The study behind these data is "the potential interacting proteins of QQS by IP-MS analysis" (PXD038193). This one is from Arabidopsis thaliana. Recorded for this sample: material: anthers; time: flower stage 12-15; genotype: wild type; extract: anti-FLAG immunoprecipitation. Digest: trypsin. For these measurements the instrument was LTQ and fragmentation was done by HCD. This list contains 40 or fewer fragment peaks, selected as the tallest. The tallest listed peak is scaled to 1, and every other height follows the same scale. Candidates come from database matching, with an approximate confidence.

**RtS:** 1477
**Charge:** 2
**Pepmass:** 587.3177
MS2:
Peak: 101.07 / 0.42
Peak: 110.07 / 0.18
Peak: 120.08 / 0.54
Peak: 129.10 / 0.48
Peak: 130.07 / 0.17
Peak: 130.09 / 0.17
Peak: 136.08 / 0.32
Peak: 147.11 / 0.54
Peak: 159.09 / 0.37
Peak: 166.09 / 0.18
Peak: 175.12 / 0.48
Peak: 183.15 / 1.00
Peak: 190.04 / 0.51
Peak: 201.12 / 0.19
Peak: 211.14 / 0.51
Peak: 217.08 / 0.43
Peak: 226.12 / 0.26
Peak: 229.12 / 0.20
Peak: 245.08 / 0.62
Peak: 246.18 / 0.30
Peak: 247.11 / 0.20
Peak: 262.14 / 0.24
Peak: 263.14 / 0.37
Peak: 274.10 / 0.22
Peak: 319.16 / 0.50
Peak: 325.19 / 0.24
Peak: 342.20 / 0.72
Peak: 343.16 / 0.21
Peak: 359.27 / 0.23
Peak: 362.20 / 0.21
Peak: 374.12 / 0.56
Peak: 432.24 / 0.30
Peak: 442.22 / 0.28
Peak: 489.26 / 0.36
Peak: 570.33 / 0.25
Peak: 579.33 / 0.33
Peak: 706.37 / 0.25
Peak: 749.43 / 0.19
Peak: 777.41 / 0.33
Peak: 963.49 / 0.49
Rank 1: PLWASASNTVK (99%)
Elemental formula: C53H84N14O16
Theoretical neutral mass: 1172.6190 Da
Explained intensity: 31%
Bond coverage: 5 of 10
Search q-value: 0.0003
Measured neutral mass: 1172.621 Da
Assigned peaks:
y1-18: 129.10
y1-17: 130.09
y1: 147.11
imm. W: 159.09
a2: 183.15
b2: 211.14
y2: 246.18
y7: 706.37
y8: 777.41
y9: 963.49